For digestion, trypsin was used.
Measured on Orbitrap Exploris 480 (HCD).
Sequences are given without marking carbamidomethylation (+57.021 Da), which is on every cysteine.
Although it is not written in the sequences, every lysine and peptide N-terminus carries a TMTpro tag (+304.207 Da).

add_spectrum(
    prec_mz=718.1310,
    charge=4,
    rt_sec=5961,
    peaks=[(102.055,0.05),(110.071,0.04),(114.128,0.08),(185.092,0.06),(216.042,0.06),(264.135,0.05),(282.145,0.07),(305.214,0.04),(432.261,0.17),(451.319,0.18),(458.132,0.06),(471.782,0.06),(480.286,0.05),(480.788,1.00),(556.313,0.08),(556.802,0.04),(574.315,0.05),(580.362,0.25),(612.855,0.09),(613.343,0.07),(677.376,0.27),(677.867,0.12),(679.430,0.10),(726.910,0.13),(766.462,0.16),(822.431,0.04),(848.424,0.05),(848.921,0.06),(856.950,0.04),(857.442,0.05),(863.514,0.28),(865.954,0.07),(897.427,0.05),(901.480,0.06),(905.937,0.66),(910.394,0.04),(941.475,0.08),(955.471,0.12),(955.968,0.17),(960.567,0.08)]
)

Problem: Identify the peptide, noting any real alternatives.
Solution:
#1 GPNGRDPLLEVY[Phospho]DVPPSVEK, probability 0.99

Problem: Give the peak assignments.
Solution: 451.319 = y1 +K; 580.362 = y2 +E; 679.430 = y3 +V; 766.462 = y4 +S; 863.514 = y5 +P; 432.261 = y5^2+; 960.567 = y6 +P; 480.788 = y6^2+; 901.480 = b6; 556.313 = b8^2+ +PL; 612.855 = b9^2+ +L; 677.376 = b10^2+ +E; 726.910 = b11^2+ +V; 848.424 = b12^2+ +Y[Phospho]; 905.937 = b13^2+ +D; 955.471 = b14^2+ +V; 471.782 = y6-H2O^2+; 897.427 = b13-NH3^2+; 185.092 = int(PS); 264.135 = int(PPS-H2O); 282.145 = int(PPS); 458.132 = int(VY[Phospho]D); 102.055 = imm(E); 216.042 = imm(Y(ph)); 305.214 = tag ion; 848.921 = b12^2+ isotope; 955.968 = b14^2+ isotope

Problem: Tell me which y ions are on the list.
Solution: y1, y2, y3, y4, y5 and y6.